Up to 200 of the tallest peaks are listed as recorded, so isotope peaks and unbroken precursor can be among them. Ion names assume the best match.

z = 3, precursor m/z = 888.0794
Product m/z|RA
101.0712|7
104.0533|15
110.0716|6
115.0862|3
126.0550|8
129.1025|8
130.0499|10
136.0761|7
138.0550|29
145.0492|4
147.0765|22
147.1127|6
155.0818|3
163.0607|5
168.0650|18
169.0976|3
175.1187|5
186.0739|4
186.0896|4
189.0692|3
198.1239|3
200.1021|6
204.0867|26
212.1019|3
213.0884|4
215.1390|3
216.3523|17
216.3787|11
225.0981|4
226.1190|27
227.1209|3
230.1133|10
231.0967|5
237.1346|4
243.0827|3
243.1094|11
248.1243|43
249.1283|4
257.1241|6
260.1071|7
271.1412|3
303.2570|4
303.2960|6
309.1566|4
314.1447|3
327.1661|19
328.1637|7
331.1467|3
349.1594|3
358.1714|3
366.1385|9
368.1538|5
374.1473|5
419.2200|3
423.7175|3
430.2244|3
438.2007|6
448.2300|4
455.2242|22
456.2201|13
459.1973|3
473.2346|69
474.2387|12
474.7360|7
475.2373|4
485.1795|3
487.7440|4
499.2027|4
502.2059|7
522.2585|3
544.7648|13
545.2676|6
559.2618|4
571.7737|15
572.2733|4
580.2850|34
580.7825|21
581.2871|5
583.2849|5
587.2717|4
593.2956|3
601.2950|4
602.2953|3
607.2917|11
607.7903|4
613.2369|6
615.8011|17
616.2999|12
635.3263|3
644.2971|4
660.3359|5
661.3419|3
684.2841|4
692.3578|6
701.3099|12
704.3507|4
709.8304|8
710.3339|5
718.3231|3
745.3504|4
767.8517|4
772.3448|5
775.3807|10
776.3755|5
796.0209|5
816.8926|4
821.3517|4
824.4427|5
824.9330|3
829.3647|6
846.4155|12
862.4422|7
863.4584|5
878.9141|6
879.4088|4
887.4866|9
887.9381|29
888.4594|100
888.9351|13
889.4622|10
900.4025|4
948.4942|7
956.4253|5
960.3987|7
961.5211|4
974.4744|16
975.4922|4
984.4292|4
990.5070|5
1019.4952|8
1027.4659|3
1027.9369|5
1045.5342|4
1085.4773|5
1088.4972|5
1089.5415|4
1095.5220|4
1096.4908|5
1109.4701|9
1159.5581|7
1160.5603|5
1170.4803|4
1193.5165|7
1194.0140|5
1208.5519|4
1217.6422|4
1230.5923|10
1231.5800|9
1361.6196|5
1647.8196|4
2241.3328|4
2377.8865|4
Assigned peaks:
101.07,imm(Q)
104.05,imm(M)
110.07,imm(H)
130.05,y1-17
147.08,y1
189.07,internal MG
198.12,internal QP-28
200.10,internal QA
212.10,b2
226.12,internal QP
227.12,internal QP isotope
230.11,y2-18
231.10,y2-17
237.13,internal HV
243.11,internal QN
248.12,y2
249.13,y2 isotope
257.12,internal QQ
260.11,internal AMG
271.14,internal QAA
309.16,internal PQT-18
314.14,internal AQN
327.17,internal PQT
328.16,internal QQA
331.15,b3-18
349.16,b3
358.17,y3-18
374.15,internal MNQ
423.72,b8(2+)
430.22,b4-18
448.23,b4
455.22,y4-18
473.23,y4
474.24,y4 isotope
475.24,y4 2nd isotope
487.74,b9(2+)
544.76,b10(2+)
545.27,b10(2+) isotope
559.26,b5-17
571.77,b11-17(2+)
572.27,b11-17(2+) isotope
580.29,b11(2+)
580.78,b11(2+) isotope
581.29,b11(2+) 2nd isotope
583.28,y5-18
601.30,y5
602.30,y5 isotope
607.29,b12-17(2+)
607.79,b12-17(2+) isotope
615.80,b12(2+)
616.30,b12(2+) isotope
661.34,internal PHVQQA
701.31,b14-17(2+)
704.35,b6
709.83,b14(2+)
710.33,b14(2+) isotope
745.35,b15(2+)
772.34,b16-17(2+)
775.38,b7
846.42,b8
956.43,y9-18
974.47,b9
1085.48,y10-17
1159.56,b11
1160.56,b11 isotope
1230.59,b12
1361.62,b13
Top candidate: NPHVQQAAQNAAMGAAQGAMNQPQTQ (prob. 99%)
Modified residues: none
Chemical formula: C107H172N38O38S2
Calculated mass: 2661.2136 Da
Precursor error: +1.0 ppm
Share of listed intensity explained: 50%
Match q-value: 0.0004
Source protein: Secretory carrier-associated membrane protein 5 (SCAMP5, Q8TAC9)
Residues: 197-222
Peptide ends: one end was not made by the enzyme
Order not shown by the fragments: N1-P2, A16-N21, P23-Q24

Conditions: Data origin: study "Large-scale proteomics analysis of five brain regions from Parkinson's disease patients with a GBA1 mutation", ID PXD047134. The analysed material came from Homo sapiens. Sample details: material: brain tissue; clinical group: idiopathic Parkinson's disease. Proteins were cut into peptides with trypsin. Spectra were recorded on Q Exactive HF using HCD fragmentation.